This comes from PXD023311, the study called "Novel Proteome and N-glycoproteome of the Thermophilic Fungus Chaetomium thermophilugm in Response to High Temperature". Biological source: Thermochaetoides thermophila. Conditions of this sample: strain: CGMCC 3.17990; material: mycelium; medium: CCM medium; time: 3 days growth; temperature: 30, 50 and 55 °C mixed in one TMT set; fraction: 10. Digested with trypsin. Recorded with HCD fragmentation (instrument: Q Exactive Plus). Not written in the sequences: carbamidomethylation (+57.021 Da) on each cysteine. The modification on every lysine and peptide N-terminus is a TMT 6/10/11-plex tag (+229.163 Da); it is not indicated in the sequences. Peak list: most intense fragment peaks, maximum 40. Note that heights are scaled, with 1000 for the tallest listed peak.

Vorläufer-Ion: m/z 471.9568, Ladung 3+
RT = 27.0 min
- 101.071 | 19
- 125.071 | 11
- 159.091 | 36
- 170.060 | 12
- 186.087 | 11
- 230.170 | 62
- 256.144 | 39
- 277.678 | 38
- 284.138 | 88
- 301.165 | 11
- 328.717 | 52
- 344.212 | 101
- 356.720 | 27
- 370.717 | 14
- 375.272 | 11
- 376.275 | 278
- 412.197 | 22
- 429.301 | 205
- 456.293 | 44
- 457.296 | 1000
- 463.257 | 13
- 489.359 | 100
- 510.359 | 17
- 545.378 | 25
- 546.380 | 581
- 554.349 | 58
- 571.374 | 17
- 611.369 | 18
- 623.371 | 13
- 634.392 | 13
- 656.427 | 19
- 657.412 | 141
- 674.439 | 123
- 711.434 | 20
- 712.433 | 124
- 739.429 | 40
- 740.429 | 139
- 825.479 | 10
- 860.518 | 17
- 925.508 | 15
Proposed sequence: GGLPWQGLK (confidence 0.99)
PTMs: only the fixed ones
Chemical formula: C61[13C]8H110N14[15N]2O15
Explained intensity: 89%
Cleavages seen: 7 of 8
Source protein: non-specific serine/threonine protein kinase (CTHT_0045140, G0S9A6)
Location: 201-209
Observed mass: 1412.849 Da
Order taken from the database: G1-G2
Fragment matches: 101.071 [immonium Q], 159.091 [immonium W], 186.087 [internal-QG], 230.170 [intact tag], 256.144 [internal-PW-CO], 284.138 [internal-PW], 344.212 [b2], 376.275 [y1], 412.197 [internal-PWQ], 429.301 [a3], 457.296 [b3], 489.359 [y2], 546.380 [y3], 554.349 [b4], 656.427 [y4-H2O], 657.412 [y4-NH3], 674.439 [y4], 712.433 [a5], 740.429 [b5], 860.518 [y5], 925.508 [b7]